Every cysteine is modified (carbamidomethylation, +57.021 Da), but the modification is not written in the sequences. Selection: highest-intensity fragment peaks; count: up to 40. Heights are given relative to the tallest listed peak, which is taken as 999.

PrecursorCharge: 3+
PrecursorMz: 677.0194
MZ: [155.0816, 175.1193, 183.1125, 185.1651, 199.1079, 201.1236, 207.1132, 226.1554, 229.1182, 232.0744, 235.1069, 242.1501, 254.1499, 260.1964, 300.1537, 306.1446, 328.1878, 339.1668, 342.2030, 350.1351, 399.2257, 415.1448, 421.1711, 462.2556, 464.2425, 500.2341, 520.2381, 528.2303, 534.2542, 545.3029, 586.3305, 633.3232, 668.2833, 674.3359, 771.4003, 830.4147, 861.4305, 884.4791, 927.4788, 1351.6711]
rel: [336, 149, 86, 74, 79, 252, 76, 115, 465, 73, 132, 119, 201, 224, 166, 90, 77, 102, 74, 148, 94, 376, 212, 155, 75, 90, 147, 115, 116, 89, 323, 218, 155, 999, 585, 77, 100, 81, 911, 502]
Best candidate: LDAYAVLDLQPGVPDSDIK
How sure: 99%
Alternative assignments: none close
Mods: none
Formula: C91H145N21O31
Calculated mass: 2028.0415 Da
Share of listed intensity explained: 68%
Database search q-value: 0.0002
From protein: J domain-containing protein (BJF96_g8549, A0A2J8EUP2)
Taxon: Verticillium dahliae
Neutral mass: 2028.036 Da
Residues the ladder does not order: L1-D2, Y4-A5, L7-D8, L9-Q10, P11-V13, P14-D15, S16-D17, I18-K19
Annotated peaks: 260.1964 = y(2)+; 462.2556 = y(4)+; 674.3359 = y(6)+; 927.4788 = y(9)+; 464.2425 = y(9)++; 229.1182 = b(2)+; 300.1537 = b(3)+; 534.2542 = b(5)+; 633.3232 = b(6)+; 861.4305 = b(8)+; 201.1236 = a(2)+; 155.0816 = int. PG; 207.1132 = int. AY-CO; 235.1069 = int. AY; 242.1501 = int. LQ; 254.1499 = int. PGV; 306.1446 = int. AYA; 328.1878 = int. VLD; 342.2030 = int. LDL; 350.1351 = int. DAY; 399.2257 = int. AVLD; 415.1448 = int. PDSD; 421.1711 = int. DAYA; 528.2303 = int. PDSDI

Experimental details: The biological material was derived from Verticillium dahliae JR2. Conditions of this sample: strain: JR2; material: mycelium; medium: potato dextrose medium; time: 5 days growth; extract: GFP-Trap pull-down eluate. Proteolytic enzyme: trypsin. Acquisition instrument: Q Exactive HF. Processing: isotope clusters collapsed and converted to charge 1; other peaks left as measured.